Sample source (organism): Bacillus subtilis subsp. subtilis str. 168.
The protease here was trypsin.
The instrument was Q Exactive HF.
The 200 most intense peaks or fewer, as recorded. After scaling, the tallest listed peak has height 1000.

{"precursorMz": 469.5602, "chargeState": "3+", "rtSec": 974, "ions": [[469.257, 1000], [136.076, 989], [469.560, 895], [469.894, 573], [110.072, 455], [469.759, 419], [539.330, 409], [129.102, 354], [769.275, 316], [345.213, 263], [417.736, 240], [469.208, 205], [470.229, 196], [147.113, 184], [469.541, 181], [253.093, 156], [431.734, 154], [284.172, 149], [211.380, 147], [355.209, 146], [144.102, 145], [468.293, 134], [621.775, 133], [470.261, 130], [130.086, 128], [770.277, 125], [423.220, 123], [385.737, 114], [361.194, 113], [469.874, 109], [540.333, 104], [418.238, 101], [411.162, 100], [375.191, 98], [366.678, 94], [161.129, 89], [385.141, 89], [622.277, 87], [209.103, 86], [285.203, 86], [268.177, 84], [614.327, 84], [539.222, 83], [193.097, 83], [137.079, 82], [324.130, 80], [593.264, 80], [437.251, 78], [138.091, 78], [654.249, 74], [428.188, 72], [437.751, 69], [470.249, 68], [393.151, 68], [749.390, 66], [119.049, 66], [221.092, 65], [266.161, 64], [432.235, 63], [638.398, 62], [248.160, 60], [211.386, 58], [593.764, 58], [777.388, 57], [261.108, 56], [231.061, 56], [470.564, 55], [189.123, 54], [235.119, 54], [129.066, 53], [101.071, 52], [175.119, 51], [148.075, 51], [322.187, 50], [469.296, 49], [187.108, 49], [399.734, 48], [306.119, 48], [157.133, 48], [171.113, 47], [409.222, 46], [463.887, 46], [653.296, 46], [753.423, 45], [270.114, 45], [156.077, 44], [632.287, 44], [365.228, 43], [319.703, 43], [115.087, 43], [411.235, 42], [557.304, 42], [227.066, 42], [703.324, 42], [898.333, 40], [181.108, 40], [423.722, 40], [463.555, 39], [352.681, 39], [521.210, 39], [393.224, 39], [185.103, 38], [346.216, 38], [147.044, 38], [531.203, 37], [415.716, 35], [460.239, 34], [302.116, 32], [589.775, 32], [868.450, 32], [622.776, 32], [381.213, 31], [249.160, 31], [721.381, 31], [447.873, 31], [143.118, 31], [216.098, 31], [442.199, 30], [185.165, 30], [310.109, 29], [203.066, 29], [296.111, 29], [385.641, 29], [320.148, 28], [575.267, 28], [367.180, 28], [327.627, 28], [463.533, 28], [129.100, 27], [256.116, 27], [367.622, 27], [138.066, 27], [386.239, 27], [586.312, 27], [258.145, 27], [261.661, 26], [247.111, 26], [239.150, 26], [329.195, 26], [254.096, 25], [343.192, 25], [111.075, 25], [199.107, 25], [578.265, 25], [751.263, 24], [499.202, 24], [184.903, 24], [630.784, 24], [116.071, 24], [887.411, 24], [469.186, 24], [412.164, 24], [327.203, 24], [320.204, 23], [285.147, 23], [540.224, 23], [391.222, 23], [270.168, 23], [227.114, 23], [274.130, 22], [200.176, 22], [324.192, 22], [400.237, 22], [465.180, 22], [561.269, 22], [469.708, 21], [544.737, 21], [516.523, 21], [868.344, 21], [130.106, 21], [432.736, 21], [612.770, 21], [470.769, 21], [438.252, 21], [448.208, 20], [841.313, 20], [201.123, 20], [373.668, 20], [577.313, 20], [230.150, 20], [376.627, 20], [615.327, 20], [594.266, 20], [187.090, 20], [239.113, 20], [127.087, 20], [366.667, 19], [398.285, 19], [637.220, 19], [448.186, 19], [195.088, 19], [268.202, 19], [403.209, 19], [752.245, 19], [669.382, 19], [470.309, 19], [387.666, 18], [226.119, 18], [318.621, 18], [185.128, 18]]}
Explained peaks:
ion	m/z
y1 +K	147.113
y2 +H	284.172
y3 +A	355.209
y5 +AL	539.330
y5^2+	270.168
y6 +V	638.398
y6^2+	319.703
y7 +D	753.423
y8 +D	868.450
b2 +HD	253.093
b3 +A	324.130
b4 +S	411.162
b5 +Q	539.222
b5^2+	270.114
b6 +D	654.249
b6^2+	327.627
b7 +D	769.275
b7^2+	385.141
b8 +V	868.344
b12^2+	630.784
y1-18	129.102
y1-17	130.086
y2-18	266.161
b3-18	306.119
b4-18	393.151
b5-18	521.210
b5-18^2+	261.108
b6-17	637.220
b6-18^2+	318.621
b7-18	751.263
b7-17	752.245
b7-17^2+	376.627
b12-18^2+	621.775
p-18^3+	463.555
p-17^3+	463.887
p^3+	469.560
int(LAH)	322.187
int(ALAH)	393.224
Imm-Q	101.071
Imm-H	110.072
Imm-H isotope	111.075
y1-18 isotope	130.106
b2 isotope	254.096
y6^2+ isotope	320.204
b7^2+ isotope	385.641
b4 isotope	412.164
b5 isotope	540.224
y5 isotope	540.333
b12-18^2+ isotope	622.277
b12-18^2+ 2nd isotope	622.776
b7 isotope	770.277
Putative peptide: HDASQDDVALAHK
Assignment confidence: near certain
Other contenders: -
Theoretical neutral mass: 1405.6586 Da
Matched intensity: 34%
Bond coverage: 10 of 12
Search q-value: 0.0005
Protein: Uncharacterized protein YmaD (ymaD, O31790)
Neutral mass: 1405.659 Da
Order not shown by the fragments: H1-D2, A9-L10
Likely co-fragmented peptide: YGPHTM[+15.9949]AGDDPTK [z=3] - b2 221.092, y2 248.160, y3 345.213, y4 460.239, y5 575.267, y6 632.287, y7 703.324